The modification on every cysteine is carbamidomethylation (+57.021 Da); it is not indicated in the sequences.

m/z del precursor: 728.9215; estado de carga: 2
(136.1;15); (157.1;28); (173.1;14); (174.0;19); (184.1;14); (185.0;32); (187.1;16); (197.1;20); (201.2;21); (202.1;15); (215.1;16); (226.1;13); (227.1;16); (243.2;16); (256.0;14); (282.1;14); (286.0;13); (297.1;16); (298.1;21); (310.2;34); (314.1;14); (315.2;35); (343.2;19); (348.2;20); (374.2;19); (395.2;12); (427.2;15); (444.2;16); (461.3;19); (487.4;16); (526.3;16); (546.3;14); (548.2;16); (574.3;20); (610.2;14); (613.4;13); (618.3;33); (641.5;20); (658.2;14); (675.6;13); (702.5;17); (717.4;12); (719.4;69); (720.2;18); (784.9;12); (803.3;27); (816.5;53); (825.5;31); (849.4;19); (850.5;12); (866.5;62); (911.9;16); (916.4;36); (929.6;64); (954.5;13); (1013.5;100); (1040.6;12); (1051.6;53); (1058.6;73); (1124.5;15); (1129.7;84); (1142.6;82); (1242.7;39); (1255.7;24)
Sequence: LTLAELNQILYR[+10.0083] - confident, 99%
Elemental formula: C60[13C]6H111N13[15N]4O19 | Calculated monoisotopic mass: 1455.8325 Da | Precursor mass error: -2.8 ppm | Matched intensity: 38% | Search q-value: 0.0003 | Source protein: Glycogen debranching enzyme (AGL, P35573) | Position in protein: 899-910 | Taxon: Homo sapiens | Order not fixed by the main ion series: L1-T2
Peak annotations:
(136.1;15) "immonium Y"; (157.1;28) "none"; (173.1;14) "none"; (174.0;19) "none"; (184.1;14) "none"; (185.0;32) "y1"; (187.1;16) "a2"; (197.1;20) "b2-H2O"; (201.2;21) "none"; (202.1;15) "none"; (215.1;16) "b2"; (226.1;13) "none"; (227.1;16) "none"; (243.2;16) "none"; (256.0;14) "none"; (282.1;14) "none"; (286.0;13) "none"; (297.1;16) "none"; (298.1;21) "none"; (310.2;34) "b3-H2O"; (314.1;14) "none"; (315.2;35) "none"; (343.2;19) "none"; (348.2;20) "y2"; (374.2;19) "none"; (395.2;12) "none"; (427.2;15) "none"; (444.2;16) "none"; (461.3;19) "y3"; (487.4;16) "none"; (526.3;16) "none"; (546.3;14) "none"; (548.2;16) "none"; (574.3;20) "y4"; (610.2;14) "none"; (613.4;13) "none"; (618.3;33) "none"; (641.5;20) "b6"; (658.2;14) "none"; (675.6;13) "none"; (702.5;17) "y5"; (717.4;12) "none"; (719.4;69) "none"; (720.2;18) "none"; (784.9;12) "none"; (803.3;27) "none"; (816.5;53) "y6"; (825.5;31) "none"; (849.4;19) "none"; (850.5;12) "none"; (866.5;62) "b8-NH3"; (911.9;16) "none"; (916.4;36) "none"; (929.6;64) "y7"; (954.5;13) "none"; (1013.5;100) "none"; (1040.6;12) "y8-H2O"; (1051.6;53) "none"; (1058.6;73) "y8"; (1124.5;15) "none"; (1129.7;84) "y9"; (1142.6;82) "none"; (1242.7;39) "y10"; (1255.7;24) "b11-NH3"

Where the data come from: In terms of species, the sample is from Homo sapiens. Recorded for this sample: strain: HEK293 Flp-In T-REx; material: whole cell lysate; medium: SILAC DMEM high glucose with 10% dialyzed FBS; time: 72 h after siRNA transfection; silac mix: TRABD siRNA versus non-targeting siRNA. The digestion used trypsin. Fragmentation by HCD; spectra measured on Orbitrap Ascend. Fragment m/z values are accurate only to about 0.5.